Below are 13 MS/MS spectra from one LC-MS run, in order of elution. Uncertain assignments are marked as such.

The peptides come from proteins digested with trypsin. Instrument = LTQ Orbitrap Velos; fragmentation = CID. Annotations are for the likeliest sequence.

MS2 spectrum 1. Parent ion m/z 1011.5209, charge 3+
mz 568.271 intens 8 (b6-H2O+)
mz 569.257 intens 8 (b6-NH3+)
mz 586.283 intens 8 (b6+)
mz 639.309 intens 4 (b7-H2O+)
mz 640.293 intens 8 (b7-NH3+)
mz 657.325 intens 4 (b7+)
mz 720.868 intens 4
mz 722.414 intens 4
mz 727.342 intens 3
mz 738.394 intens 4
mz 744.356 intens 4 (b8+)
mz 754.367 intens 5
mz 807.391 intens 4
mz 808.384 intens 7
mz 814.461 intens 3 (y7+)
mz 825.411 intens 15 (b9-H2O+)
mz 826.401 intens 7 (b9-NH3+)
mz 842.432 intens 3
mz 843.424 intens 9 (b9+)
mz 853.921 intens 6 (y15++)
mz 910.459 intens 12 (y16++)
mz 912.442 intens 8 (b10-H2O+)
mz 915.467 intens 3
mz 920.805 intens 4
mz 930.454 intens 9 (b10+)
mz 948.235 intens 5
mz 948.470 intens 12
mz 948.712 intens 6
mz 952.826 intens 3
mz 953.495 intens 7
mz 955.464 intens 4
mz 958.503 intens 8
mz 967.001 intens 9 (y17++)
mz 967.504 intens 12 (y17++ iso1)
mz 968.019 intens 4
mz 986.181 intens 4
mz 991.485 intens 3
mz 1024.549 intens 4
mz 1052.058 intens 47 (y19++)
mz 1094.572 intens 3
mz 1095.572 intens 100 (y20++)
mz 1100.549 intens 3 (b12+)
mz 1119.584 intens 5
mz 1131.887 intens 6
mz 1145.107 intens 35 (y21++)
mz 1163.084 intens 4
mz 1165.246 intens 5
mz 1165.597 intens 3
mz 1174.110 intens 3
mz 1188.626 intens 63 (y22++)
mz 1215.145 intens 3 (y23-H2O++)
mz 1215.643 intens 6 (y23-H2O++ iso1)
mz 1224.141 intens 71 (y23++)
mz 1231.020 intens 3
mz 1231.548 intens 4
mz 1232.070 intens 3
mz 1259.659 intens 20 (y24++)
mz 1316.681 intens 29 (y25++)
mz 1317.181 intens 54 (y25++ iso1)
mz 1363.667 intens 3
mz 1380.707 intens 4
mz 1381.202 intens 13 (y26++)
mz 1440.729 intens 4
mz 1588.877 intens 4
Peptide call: SALQ(+0.98)NAASVSGLLLTTEVMICDIPEKEAK 0.75 / SALQN(+0.98)AASVSGLLLTTEVMICDIPEKEAK 0.10
Same sequence; the site is what is uncertain.
Neutral mass: 3031.541 Da

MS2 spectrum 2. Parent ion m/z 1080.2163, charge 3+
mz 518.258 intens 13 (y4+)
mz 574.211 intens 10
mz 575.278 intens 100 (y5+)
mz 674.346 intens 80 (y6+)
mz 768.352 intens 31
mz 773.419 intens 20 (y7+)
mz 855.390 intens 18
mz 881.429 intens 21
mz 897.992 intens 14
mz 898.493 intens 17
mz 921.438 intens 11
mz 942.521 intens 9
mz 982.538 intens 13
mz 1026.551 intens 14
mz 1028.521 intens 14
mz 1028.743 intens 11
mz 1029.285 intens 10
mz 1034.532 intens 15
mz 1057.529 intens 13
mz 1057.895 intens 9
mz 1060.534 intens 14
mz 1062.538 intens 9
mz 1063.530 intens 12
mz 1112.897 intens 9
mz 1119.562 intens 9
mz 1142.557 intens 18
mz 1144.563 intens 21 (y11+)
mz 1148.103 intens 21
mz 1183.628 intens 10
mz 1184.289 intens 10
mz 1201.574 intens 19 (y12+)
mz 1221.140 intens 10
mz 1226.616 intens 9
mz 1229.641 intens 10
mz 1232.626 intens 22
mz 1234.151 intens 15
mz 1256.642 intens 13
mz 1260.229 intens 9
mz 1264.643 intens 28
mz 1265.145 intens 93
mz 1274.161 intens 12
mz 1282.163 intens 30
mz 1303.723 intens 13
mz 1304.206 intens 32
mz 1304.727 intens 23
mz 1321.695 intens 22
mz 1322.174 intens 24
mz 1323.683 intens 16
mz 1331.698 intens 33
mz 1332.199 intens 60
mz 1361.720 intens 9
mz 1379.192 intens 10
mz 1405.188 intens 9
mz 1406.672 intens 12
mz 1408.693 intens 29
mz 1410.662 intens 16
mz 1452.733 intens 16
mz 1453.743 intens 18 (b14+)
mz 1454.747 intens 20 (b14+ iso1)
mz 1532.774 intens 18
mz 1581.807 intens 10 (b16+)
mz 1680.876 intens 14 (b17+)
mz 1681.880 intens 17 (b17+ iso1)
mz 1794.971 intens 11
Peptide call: GGTALVLNLEENEIGAVILEGGENAVVGDEVR as its M+2 isotope 0.65 / GGTALVLNLEEN(+0.98)EIGAVILEGGENAVVGDEVR as its M+1 isotope 0.15 / GGTALVLN(+0.98)LEENEIGAVILEGGENAVVGDEVR as its M+1 isotope 0.10
A deamidated peptide is hard to tell from a heavier isotope of the unmodified one.
Neutral mass: 3237.627 Da (M+2 peak)

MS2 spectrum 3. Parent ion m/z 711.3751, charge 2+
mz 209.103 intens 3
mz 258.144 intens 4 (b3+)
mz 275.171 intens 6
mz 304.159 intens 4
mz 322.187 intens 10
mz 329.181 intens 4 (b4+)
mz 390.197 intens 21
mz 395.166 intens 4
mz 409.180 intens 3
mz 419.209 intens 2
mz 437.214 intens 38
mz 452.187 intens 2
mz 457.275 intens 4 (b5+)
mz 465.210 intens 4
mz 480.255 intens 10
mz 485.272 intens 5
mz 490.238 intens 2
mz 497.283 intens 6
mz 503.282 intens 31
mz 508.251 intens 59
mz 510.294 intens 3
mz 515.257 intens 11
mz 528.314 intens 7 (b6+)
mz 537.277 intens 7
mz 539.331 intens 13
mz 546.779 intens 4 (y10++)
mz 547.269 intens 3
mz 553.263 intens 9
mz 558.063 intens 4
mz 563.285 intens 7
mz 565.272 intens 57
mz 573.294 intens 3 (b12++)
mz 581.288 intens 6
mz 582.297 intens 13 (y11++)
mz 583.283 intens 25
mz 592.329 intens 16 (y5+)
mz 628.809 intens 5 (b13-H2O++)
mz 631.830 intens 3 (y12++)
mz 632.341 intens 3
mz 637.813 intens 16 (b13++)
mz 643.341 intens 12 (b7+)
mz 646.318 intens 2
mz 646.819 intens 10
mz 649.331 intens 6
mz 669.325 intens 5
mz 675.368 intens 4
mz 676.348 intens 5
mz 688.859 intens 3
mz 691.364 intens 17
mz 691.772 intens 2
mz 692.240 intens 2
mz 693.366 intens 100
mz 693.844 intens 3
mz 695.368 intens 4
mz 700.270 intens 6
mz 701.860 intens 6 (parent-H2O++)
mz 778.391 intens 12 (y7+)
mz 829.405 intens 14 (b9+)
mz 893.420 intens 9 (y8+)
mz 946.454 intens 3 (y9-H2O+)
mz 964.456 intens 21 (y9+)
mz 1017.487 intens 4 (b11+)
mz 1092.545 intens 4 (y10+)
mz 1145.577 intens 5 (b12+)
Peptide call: TGVAKADADSTKEK as its M+1 isotope 0.90
Mods: none
Molecular formula: C58H101N17O24
Explained intensity: 24%
Backbone bonds with an ion: 10 of 13
Neutral mass: 1420.736 Da (M+1 peak)

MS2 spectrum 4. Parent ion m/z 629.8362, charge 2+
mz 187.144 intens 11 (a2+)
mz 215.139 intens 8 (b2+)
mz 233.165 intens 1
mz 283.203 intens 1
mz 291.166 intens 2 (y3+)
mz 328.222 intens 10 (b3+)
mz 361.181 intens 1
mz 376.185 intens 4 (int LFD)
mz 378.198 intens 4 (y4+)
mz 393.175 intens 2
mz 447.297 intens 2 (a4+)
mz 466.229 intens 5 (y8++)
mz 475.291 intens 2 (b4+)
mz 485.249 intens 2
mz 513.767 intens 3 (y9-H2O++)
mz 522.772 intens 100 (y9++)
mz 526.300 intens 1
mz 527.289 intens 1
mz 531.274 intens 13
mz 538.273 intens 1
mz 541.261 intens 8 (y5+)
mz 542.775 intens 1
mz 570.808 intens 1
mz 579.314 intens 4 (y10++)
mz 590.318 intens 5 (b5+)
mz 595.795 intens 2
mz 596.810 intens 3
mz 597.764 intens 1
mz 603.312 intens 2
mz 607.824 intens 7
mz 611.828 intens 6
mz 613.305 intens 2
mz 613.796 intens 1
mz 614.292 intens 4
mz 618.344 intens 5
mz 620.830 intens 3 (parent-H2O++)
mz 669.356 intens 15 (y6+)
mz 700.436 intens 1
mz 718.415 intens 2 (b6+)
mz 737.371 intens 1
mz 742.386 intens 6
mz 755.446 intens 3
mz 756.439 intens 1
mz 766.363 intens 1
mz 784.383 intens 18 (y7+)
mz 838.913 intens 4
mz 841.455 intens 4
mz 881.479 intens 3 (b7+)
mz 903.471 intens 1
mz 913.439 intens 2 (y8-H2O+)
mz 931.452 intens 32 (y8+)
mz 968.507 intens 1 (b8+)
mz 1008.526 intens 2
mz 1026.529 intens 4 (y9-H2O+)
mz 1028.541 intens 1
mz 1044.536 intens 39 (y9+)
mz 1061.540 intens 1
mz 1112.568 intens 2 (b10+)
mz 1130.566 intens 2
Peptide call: TILFDKYSGSK 0.99
Mods: none
Molecular formula: C58H91N13O18
Error: -2.1 ppm
Explained intensity: 77%
Backbone bonds with an ion: 9 of 10
Neutral mass: 1257.658 Da

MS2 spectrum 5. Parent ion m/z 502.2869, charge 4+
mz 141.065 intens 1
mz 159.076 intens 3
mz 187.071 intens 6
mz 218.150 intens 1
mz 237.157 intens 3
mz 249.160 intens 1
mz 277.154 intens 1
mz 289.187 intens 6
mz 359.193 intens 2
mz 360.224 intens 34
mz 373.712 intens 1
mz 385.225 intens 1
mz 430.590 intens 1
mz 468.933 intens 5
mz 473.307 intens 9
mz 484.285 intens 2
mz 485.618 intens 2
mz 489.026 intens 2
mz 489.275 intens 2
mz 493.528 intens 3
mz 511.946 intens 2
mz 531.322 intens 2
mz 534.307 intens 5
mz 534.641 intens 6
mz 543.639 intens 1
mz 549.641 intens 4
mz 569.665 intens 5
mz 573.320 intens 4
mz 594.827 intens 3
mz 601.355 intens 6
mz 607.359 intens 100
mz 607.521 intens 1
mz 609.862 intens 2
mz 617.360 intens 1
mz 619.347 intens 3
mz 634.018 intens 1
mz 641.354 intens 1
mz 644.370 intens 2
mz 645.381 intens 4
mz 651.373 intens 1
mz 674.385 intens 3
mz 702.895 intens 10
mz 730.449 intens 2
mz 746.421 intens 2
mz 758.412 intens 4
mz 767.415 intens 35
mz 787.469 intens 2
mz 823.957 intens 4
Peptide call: unidentified
Neutral mass: 2005.118 Da

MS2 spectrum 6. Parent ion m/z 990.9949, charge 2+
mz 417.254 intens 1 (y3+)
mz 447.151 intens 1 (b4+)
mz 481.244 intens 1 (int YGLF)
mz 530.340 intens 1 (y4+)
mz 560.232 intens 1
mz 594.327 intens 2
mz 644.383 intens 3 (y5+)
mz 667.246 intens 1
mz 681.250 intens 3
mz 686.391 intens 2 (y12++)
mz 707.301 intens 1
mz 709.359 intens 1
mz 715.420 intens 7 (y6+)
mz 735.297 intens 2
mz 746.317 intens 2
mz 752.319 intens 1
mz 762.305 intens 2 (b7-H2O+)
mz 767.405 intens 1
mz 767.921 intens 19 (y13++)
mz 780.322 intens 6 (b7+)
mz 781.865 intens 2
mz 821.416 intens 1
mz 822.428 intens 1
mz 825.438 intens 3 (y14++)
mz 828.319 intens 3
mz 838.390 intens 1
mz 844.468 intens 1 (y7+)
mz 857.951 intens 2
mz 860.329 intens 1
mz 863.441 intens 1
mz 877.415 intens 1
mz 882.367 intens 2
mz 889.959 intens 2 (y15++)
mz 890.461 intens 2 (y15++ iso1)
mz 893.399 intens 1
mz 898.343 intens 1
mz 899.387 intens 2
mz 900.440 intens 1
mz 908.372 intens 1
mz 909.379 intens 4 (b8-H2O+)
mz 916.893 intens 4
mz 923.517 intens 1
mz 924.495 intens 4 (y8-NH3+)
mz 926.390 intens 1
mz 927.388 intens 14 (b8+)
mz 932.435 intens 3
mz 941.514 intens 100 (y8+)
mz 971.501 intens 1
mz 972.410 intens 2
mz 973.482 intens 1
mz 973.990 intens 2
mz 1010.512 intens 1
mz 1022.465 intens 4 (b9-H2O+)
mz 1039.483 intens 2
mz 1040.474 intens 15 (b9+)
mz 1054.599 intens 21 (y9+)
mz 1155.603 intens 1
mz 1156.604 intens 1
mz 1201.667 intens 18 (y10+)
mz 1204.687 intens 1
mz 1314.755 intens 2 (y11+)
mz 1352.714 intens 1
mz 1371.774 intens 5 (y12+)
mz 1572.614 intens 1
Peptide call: VCQ(+0.98)DYGLFIPEANINKR 0.98
Mods: deamidation on Q3
Molecular formula: C88H137N23O27S
Error: -1.1 ppm
Explained intensity: 79%
Backbone bonds with an ion: 13 of 16
Neutral mass: 1979.975 Da

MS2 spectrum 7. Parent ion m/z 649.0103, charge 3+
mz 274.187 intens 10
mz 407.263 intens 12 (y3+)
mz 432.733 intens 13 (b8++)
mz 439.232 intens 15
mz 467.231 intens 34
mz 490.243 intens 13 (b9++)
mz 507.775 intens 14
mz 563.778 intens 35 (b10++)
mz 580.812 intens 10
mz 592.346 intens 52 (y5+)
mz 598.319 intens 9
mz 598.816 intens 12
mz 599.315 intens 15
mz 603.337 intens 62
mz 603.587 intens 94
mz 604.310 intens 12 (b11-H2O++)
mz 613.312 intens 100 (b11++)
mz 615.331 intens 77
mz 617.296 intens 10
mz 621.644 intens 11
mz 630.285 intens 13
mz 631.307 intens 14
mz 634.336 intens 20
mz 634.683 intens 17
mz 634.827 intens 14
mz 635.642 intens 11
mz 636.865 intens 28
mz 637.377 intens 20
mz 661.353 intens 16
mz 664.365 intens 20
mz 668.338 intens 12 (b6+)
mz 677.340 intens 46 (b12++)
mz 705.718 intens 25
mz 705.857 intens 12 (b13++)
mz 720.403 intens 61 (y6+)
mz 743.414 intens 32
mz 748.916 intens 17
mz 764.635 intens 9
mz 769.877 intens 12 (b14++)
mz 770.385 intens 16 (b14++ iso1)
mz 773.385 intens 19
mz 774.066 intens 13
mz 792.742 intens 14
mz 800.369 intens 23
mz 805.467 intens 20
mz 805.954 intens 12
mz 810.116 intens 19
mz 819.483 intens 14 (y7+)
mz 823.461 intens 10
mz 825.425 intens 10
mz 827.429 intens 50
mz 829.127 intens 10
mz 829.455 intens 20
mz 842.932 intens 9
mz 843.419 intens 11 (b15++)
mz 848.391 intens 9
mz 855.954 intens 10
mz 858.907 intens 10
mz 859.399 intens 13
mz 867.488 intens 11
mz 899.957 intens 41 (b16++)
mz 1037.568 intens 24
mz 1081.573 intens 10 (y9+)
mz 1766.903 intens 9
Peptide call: LRPEN(+0.98)GPVDFVQGQFLK 0.90
Mods: deamidation on N5
Molecular formula: C89H137N23O26
Error: -0.7 ppm
Explained intensity: 33%
Backbone bonds with an ion: 10 of 16
Neutral mass: 1944.009 Da

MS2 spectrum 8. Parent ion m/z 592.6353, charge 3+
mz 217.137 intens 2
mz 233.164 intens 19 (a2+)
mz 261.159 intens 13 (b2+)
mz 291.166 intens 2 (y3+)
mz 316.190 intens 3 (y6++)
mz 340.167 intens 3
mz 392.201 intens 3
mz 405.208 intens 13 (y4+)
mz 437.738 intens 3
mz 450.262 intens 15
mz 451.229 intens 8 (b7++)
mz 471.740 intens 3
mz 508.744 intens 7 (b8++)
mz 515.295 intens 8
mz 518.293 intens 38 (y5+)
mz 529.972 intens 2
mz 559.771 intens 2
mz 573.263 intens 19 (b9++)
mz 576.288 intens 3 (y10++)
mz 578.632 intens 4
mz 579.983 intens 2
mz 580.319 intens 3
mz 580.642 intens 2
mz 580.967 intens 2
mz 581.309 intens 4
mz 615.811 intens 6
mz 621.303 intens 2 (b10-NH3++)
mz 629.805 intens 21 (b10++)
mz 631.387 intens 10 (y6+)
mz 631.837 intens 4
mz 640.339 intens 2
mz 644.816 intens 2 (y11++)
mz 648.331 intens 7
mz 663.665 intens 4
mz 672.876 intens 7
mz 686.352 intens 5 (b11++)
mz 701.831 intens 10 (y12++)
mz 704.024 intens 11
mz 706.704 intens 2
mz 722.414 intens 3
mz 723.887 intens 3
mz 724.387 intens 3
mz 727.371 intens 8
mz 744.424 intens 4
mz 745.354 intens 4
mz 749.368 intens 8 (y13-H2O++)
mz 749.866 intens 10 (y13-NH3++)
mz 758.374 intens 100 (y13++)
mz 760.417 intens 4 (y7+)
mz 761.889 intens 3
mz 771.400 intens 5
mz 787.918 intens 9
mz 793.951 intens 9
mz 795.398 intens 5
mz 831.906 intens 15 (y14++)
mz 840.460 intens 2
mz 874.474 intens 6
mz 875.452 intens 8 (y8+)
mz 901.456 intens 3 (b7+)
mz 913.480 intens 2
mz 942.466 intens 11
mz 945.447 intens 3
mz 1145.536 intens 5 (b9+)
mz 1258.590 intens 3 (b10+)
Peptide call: LFLNHFQ(+0.98)DELINSGK 0.45 / IFLNHFQ(+0.98)DELINSGK 0.45 / LFLN(+0.98)HFQDELINSGK 0.05
Neutral mass: 1774.884 Da

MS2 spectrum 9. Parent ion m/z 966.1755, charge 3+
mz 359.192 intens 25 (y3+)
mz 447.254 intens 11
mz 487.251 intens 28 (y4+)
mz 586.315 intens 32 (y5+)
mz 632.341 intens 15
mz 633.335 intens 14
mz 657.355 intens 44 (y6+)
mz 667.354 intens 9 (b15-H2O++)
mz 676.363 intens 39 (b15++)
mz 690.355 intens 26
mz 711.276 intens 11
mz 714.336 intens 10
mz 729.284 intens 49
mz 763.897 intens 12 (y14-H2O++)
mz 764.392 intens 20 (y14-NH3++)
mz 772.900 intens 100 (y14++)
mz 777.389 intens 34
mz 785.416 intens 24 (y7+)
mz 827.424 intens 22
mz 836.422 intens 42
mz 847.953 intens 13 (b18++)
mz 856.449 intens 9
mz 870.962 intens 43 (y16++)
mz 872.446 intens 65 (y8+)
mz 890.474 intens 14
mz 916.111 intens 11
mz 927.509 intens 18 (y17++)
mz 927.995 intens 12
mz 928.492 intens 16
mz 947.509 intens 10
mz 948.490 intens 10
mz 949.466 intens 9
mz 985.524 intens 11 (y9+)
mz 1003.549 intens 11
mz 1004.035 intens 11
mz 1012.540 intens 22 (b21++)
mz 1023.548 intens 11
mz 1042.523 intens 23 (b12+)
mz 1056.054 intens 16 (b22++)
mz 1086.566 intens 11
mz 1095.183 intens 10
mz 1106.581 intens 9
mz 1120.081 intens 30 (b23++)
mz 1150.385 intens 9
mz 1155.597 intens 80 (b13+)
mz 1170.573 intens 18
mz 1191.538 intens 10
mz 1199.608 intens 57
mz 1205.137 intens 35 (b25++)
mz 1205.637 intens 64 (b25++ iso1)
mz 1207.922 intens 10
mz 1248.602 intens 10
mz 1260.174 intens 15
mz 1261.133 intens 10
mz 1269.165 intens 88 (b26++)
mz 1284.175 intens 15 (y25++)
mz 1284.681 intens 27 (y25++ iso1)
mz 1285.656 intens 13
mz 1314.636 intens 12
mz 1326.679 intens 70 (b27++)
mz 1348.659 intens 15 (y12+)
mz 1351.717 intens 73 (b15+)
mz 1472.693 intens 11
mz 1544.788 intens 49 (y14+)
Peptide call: AGVTPGKGGSTELPVPVFDTLSQAVQDPK as its M+1 isotope 0.99
Mods: none
Molecular formula: C128H207N33O43
Explained intensity: 66%
Backbone bonds with an ion: 14 of 28
Neutral mass: 2895.505 Da (M+1 peak)

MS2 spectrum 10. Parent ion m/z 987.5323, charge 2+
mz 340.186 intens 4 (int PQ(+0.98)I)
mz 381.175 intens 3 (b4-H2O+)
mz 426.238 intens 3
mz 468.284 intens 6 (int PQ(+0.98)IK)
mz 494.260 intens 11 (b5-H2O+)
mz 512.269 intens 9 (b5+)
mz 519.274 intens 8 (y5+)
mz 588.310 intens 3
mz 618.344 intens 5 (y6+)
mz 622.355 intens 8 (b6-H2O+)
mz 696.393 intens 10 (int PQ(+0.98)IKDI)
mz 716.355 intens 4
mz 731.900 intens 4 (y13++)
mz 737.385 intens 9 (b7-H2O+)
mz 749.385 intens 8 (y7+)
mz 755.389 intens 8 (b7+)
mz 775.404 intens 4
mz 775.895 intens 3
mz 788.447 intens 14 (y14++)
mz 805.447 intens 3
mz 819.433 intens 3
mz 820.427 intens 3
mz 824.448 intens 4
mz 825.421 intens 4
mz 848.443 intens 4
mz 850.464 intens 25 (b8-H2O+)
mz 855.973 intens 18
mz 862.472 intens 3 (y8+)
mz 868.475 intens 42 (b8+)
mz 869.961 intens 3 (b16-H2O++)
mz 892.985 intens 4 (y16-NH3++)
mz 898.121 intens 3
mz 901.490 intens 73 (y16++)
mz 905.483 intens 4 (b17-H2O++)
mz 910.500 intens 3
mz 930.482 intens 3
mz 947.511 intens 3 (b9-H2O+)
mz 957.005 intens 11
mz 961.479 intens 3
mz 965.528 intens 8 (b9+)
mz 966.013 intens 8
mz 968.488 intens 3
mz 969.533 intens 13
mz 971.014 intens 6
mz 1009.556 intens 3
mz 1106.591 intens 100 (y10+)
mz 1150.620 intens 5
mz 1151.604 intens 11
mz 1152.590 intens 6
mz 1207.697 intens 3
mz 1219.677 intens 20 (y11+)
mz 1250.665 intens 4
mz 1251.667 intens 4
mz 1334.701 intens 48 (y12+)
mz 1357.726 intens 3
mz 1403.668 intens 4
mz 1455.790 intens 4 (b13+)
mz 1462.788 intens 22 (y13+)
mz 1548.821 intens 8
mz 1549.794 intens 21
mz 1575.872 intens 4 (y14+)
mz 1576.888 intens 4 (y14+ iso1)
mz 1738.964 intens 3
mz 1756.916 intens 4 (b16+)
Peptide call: ATPQ(+0.98)IKDIPFLMVTAEAK 0.98
Mods: deamidation on Q4
Molecular formula: C90H148N20O27S
Error: -2.2 ppm
Explained intensity: 73%
Backbone bonds with an ion: 12 of 17
Neutral mass: 1973.050 Da

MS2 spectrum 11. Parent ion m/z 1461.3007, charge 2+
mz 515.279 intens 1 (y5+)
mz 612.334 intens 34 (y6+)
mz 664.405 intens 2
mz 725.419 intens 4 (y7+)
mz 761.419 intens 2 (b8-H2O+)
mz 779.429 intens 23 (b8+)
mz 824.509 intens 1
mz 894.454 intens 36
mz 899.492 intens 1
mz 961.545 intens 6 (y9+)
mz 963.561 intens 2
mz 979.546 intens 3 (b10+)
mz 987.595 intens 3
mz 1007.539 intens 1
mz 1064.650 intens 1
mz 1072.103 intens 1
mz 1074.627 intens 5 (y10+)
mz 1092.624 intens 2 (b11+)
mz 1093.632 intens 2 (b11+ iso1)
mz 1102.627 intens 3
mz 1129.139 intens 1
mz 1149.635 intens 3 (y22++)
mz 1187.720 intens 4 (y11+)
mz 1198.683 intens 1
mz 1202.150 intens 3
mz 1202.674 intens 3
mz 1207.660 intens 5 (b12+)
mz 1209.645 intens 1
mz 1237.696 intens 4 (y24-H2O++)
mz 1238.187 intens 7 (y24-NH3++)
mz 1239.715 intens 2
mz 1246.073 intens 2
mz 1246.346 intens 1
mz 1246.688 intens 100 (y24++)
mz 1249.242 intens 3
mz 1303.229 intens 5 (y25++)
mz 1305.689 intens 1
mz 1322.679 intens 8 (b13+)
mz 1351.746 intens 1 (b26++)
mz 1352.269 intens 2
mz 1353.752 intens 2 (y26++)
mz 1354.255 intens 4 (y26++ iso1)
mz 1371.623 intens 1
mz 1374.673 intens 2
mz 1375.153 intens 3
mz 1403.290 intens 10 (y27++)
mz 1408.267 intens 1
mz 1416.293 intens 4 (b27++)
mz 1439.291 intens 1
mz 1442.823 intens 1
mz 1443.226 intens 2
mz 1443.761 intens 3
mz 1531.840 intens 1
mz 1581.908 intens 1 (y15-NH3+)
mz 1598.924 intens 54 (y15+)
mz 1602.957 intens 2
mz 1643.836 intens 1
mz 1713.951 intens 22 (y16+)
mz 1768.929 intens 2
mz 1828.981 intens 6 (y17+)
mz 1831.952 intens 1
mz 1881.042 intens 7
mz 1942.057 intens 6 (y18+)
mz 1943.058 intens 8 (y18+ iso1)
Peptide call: DVTLPPGVTVLDDPNTVILHVIPPKAEA as its M+1 isotope 0.99
Mods: none
Molecular formula: C133H218N32O41
Explained intensity: 77%
Backbone bonds with an ion: 18 of 27
Neutral mass: 2920.587 Da (M+1 peak)

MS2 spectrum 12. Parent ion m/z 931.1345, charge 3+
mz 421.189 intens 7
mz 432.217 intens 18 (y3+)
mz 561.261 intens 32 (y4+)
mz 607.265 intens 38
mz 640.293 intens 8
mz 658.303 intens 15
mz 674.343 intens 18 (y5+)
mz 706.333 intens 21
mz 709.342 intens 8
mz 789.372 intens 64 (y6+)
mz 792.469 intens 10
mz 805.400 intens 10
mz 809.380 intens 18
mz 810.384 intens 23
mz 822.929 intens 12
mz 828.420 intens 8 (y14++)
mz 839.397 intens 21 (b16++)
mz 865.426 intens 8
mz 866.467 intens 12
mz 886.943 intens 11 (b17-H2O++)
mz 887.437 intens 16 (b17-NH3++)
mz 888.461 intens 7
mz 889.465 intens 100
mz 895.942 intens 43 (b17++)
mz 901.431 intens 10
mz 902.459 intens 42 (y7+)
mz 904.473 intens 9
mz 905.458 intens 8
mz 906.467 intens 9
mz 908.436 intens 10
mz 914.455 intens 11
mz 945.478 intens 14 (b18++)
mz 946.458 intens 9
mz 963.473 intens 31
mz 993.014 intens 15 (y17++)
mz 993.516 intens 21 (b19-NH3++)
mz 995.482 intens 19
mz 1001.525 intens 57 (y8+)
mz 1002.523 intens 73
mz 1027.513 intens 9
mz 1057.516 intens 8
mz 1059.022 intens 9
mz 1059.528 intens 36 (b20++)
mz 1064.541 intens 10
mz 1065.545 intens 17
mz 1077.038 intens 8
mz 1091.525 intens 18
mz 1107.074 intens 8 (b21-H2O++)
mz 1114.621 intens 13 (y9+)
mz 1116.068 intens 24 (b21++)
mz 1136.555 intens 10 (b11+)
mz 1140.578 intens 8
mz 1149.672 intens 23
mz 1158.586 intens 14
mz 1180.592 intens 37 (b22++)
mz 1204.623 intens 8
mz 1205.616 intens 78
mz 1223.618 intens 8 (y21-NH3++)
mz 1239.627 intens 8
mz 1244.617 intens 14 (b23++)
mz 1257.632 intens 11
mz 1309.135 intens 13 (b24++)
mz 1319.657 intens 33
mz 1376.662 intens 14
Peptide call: SSGPDHLLSLESPQ(+0.98)DLIVLDLQ(+0.98)QER 0.80 / SSGPDHLLSLESPQ(+0.98)DLIVLDLQQ(+0.98)ER 0.05
Same sequence; the site is what is uncertain.
Neutral mass: 2790.382 Da

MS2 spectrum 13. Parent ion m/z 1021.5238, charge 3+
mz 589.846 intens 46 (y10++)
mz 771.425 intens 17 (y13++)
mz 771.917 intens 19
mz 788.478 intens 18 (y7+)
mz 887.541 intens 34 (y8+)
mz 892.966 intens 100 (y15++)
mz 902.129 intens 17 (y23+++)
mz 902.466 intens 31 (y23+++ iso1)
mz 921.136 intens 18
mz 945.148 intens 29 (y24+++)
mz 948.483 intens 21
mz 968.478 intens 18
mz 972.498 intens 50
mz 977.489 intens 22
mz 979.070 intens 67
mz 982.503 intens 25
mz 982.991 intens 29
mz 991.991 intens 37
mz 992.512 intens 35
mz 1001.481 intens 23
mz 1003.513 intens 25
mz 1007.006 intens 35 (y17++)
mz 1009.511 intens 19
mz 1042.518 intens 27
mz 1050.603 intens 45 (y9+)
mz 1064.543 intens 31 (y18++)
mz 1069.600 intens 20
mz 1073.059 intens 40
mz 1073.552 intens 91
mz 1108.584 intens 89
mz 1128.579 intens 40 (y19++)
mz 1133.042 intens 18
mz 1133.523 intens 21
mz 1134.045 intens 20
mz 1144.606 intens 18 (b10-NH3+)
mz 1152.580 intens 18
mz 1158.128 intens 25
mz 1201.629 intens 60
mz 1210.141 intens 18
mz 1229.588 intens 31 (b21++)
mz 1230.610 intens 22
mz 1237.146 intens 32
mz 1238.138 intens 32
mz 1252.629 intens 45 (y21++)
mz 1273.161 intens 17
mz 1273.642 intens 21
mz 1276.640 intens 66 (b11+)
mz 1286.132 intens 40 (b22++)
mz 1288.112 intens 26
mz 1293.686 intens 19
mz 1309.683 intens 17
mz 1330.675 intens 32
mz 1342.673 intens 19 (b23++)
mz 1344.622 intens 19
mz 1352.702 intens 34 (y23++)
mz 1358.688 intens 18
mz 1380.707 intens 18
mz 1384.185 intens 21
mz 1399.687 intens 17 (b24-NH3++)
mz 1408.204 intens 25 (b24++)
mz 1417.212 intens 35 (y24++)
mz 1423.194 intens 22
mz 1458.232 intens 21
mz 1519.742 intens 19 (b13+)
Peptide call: NIESLTFKDIDNETFDKYVNAIIMVK as its M+2 isotope 0.99
Mods: none
Molecular formula: C138H218N32O44S
Explained intensity: 40%
Backbone bonds with an ion: 16 of 25
Neutral mass: 3061.550 Da (M+2 peak)